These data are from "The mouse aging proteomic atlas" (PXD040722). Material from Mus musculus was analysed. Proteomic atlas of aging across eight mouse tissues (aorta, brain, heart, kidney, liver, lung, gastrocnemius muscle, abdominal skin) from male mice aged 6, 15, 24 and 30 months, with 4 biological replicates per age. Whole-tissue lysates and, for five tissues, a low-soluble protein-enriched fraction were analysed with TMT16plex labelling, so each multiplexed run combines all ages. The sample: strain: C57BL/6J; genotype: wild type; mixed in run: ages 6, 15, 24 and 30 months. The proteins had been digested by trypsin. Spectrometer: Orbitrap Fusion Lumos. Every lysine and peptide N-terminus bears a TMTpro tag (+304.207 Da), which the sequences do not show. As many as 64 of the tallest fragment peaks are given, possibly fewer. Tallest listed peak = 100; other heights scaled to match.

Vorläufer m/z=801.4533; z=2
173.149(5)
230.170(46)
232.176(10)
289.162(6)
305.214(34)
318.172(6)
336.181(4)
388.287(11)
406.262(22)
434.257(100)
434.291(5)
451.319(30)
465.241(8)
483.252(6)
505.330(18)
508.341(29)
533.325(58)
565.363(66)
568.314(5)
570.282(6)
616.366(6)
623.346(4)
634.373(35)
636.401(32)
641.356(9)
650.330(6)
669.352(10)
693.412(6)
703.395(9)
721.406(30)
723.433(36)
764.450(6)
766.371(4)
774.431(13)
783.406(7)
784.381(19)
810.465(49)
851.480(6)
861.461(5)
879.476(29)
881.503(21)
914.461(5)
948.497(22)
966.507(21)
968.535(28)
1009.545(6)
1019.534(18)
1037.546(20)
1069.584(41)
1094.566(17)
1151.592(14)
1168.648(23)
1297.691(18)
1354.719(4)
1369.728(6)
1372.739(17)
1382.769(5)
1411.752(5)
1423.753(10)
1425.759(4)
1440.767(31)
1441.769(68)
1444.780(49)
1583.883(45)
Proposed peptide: EVTSASSAGGK
ID confidence: very high, 99%
Elemental formula: C55[13C]14H118N14[15N]4O24 | Organism: Mus musculus | Observed mass: 1600.892 Da
Assigned peaks: 434.26 = b1, 565.36 = y3, 533.33 = b2, 810.47 = y6, 1069.58 = y9, 723.43 = y5, 634.37 = b3, 305.21 = cleaved tag, 636.40 = y4, 451.32 = y1, 721.41 = b4, 879.48 = b6, 508.34 = y2, 968.54 = y8, 1168.65 = y10, 406.26 = a1, 948.50 = b7-H2O, 966.51 = b7, 881.50 = y7, 1037.55 = b8, 1019.53 = b8-H2O, 505.33 = a2, 1094.57 = b9, 1151.59 = b10, 774.43 = b5-H2O, 703.40 = b4-H2O, 693.41 = a4, 851.48 = a6, 1009.55 = a8, 616.37 = b3-H2O, 861.46 = b6-H2O, 434.29 = y1-NH3